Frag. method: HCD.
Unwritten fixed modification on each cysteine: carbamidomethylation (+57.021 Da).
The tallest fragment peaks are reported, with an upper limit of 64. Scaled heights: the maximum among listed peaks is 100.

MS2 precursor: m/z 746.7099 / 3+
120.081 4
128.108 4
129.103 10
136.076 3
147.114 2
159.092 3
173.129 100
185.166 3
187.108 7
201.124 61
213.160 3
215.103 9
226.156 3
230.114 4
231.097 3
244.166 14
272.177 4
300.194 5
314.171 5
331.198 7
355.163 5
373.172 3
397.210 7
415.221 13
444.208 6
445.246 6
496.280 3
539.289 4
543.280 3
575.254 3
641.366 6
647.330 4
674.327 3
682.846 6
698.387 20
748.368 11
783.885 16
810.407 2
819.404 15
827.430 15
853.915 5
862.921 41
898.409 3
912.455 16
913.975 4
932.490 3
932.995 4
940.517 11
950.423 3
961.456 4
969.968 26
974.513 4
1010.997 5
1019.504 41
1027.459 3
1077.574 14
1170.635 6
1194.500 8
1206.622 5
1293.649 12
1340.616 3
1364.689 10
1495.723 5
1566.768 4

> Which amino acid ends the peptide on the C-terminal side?
K = lysine.

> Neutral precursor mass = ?
2237.108 Da, i.e. (m/z − 1.00728) × 3.

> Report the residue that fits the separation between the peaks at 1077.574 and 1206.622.
That is a gap of 129.048, so it matches glutamate (E) (residue mass 129.043).

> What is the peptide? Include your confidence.
TVVDVSAAMASEHLEGPVNSPK
Conf.: 0.99

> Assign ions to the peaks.
173.129,a2
201.124,b2
862.921,y17++
1019.504,y20++
969.968,y19++
698.387,y7
783.885,y15++
912.455,y18++
819.404,y16++
827.430,y8
1077.574,y10
244.166,y2
415.221,b4
1293.649,y12
748.368,y14++
940.517,y9
129.103,y1-H2O
1364.689,y13
215.103,internal VD
331.198,y3
397.210,b4-H2O
187.108,internal VS
445.246,y4
641.366,y6
682.846,y13++
300.194,b3
1495.723,y14
1010.997,y20-NH3++
1206.622,y11
314.171,y3-NH3
853.915,y17-H2O++
961.456,y19-NH3++
1566.768,y15
647.330,y12++
230.114,internal SAA
539.289,y10++
496.280,b5-H2O
226.156,y2-H2O
674.327,y13-NH3++
373.172,internal DVSA
810.407,y8-NH3
147.114,y1

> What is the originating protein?
Inactive tyrosine-protein kinase PEAK1 (PEAK1, Q9H792), residues 476 to 497.

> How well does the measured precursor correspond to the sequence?
A theoretical m/z of 746.7072 puts the error at +3.6 ppm.

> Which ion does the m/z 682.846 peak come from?
For m/z 682.846, the assignment is y13++: the last 13 residues (ASEHLEGPVNSPK), charge 2+.

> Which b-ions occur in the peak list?
b2, b3 and b4.